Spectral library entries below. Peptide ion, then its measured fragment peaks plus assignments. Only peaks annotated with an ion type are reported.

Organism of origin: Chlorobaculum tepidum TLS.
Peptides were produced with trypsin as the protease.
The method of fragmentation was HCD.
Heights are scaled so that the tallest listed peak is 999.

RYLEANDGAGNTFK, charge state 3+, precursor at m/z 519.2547
294.181: 172 [y2],
395.230: 211 [y3],
405.260: 199 [a3],
433.257: 490 [b3],
534.305: 213 [a4],
562.299: 999 [b4],
566.294: 965 [y5],
605.341: 179 [a5],
633.336: 518 [b5],
637.332: 279 [y6],
694.353: 508 [y7],
747.385: 189 [b6],
809.379: 147 [y8]
Confidence: 0.99

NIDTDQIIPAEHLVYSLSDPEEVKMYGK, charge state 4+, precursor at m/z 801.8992
183.113: 203 [internal-SL-18],
189.087: 91 [internal-DT-28],
199.071: 72 [internal-DT-18],
199.107: 112 [internal-PE-28],
200.139: 999 [a2],
201.123: 76 [internal-SL],
204.134: 134 [y2],
211.107: 78 [b2-17],
217.082: 136 [internal-DT],
227.102: 116 [internal-PE],
228.134: 281 [b2],
244.092: 271 [internal-DQ],
251.151: 79 [internal-HL],
345.139: 108 [internal-TDQ],
356.145: 93 [internal-PEE],
357.177: 138 [internal-DQI],
367.197: 120 [y3],
435.199: 136 [internal-PAEH],
455.213: 129 [internal-PEEV],
460.166: 190 [internal-DTDQ],
498.238: 142 [y4],
540.774: 359 [y9^2],
548.284: 273 [internal-PAEHL],
626.335: 164 [y5],
647.351: 218 [internal-PAEHLV],
764.708: 90 [y20^3],
854.444: 109 [y7],
983.482: 82 [y8],
1080.538: 542 [y9],
1146.568: 204 [y20^2],
1195.557: 110 [y10],
1203.106: 96 [y21^2],
1282.591: 151 [y11],
1482.715: 102 [y13],
1645.771: 89 [y14],
1646.767: 154 [y14 M+1]
Confidence: 0.99

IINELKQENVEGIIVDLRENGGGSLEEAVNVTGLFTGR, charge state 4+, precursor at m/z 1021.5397
186.123: 77 [internal-NV-28],
199.180: 195 [a2],
214.118: 116 [internal-NV],
227.175: 116 [b2],
228.133: 65 [internal-IN],
232.140: 85 [y2],
243.134: 65 [internal-EL],
244.093: 58 [internal-NE],
259.092: 87 [internal-EE],
316.162: 64 [y3-17],
333.188: 87 [y3],
341.218: 111 [b3],
357.177: 120 [internal-INE],
470.261: 173 [b4],
480.256: 265 [y4],
541.796: 61 [b9^2],
583.345: 125 [b5],
593.338: 89 [y5],
650.362: 515 [y6],
684.361: 194 [b12^2],
740.903: 88 [b13^2],
751.409: 999 [y7],
839.495: 53 [b7],
850.476: 298 [y8],
947.489: 133 [y9-17],
964.519: 796 [y9],
968.544: 69 [b8],
1063.589: 299 [y10],
1082.580: 147 [b9],
1117.595: 53 [y11-17],
1134.623: 188 [y11],
1138.582: 82 [y22^2],
1160.622: 58 [b20^2],
1181.648: 57 [b10],
1263.668: 102 [y12],
1264.667: 103 [y12 M+1],
1280.677: 82 [b24-18^2],
1289.673: 114 [b24^2],
1346.205: 51 [b25^2],
1367.713: 155 [b12],
1392.713: 70 [y13],
1410.735: 100 [b26^2],
1480.807: 54 [b13]
Confidence: 0.99